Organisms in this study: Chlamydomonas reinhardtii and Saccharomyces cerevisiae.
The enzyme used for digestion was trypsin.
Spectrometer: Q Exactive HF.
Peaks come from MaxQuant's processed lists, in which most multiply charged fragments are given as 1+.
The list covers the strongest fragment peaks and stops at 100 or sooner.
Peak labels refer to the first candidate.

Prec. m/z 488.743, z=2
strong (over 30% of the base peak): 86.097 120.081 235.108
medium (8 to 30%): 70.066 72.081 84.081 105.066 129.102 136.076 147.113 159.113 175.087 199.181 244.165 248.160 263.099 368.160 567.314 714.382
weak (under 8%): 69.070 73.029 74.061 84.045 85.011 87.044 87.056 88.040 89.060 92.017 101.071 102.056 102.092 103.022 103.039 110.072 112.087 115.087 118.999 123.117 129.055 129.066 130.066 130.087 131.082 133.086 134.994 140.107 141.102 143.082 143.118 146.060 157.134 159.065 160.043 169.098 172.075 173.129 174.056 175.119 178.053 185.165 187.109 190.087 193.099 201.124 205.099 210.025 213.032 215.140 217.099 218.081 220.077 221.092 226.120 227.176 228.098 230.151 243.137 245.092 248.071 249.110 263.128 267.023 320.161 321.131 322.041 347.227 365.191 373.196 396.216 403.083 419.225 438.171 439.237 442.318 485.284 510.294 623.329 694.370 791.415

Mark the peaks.
147.113 = y1, 248.160 = y2, 347.227 = y3, 510.294 = y4, 567.314 = y5, 714.382 = y6, 263.099 = b2, 129.102 = y1-H2O, 130.087 = y1-NH3, 230.151 = y2-H2O, 245.092 = b2-H2O, 88.040 = a1, 235.108 = a2, 173.129 = internal VT-CO, 193.099 = internal GY-CO, 201.124 = internal VT, 205.099 = internal FG, 221.092 = internal GY, 320.161 = internal GYV, 368.160 = internal FGY, 72.081 = imm(V), 74.061 = imm(T), 84.081 = imm(K-NH3), 120.081 = imm(F), 136.076 = imm(Y)

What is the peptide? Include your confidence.
DFFGYVTK, 99%

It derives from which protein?
Prolyl 3,4-dihydroxylase TPA1 (TPA1, P40032, Saccharomyces cerevisiae), residues 127 to 134.

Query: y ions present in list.
y1, y2, y3, y4, y5 and y6.

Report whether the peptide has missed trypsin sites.
No missed cleavages.

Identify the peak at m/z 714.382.
Assignment for m/z 714.382: y6, i.e. the last 6 residues (FGYVTK), charge 1+.